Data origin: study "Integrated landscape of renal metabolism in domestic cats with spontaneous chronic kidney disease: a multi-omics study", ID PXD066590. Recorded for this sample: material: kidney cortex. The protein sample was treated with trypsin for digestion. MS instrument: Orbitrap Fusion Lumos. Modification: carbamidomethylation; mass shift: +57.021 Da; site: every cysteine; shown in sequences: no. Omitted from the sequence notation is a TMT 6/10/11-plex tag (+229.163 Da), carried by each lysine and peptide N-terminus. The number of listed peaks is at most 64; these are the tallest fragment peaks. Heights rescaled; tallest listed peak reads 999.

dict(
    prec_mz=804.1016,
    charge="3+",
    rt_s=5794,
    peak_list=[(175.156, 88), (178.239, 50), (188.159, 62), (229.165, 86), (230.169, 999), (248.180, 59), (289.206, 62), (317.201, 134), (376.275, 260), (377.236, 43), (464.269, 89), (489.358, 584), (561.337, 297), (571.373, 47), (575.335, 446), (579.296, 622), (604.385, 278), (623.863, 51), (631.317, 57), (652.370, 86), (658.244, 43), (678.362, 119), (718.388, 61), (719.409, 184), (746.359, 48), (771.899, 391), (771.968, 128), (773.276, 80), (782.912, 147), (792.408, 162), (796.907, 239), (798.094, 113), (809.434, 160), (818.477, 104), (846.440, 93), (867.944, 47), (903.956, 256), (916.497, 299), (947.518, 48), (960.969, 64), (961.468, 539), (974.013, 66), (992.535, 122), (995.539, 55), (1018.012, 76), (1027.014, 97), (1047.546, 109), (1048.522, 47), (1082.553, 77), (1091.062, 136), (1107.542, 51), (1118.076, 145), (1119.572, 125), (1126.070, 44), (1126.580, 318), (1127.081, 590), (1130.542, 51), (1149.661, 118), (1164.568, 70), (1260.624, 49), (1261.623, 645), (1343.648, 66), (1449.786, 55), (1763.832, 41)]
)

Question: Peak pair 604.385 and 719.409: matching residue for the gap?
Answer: That is a gap of 115.024, so it matches aspartate (D) (residue mass 115.027).

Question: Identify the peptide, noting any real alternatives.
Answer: SFDVNKPGCEVDDLK (near certain, 99%)

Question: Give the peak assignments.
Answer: cleaved tag at 230.169, a1 at 289.206, b1 at 317.201, y1 at 376.275, b2 at 464.269, y2 at 489.358, int VNK at 571.373, b6²⁺ at 575.335, b3 at 579.296, y3 at 604.385, b7²⁺ at 623.863, y9²⁺ at 631.317, b8²⁺ at 652.370, int PGCEVD at 658.244, b4 at 678.362, y4 at 719.409, b5 at 792.408, b10²⁺ at 796.907, p-H2O³⁺ at 798.094, y5 at 818.477, b11²⁺ at 846.440, b12²⁺ at 903.956, y12²⁺ at 916.497, y6 at 947.518, b13²⁺ at 961.468, y13²⁺ at 974.013, b14²⁺ at 1018.012, y14²⁺ at 1047.546, y7 at 1107.542, b6 at 1149.661, y8 at 1164.568, y9 at 1261.623

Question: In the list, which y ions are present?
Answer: y1, y2, y3, y4, y5, y6, y7, y8, y9, y12, y13 and y14.

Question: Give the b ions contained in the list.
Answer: b1, b2, b3, b4, b5, b6, b7, b8, b10, b11, b12, b13 and b14.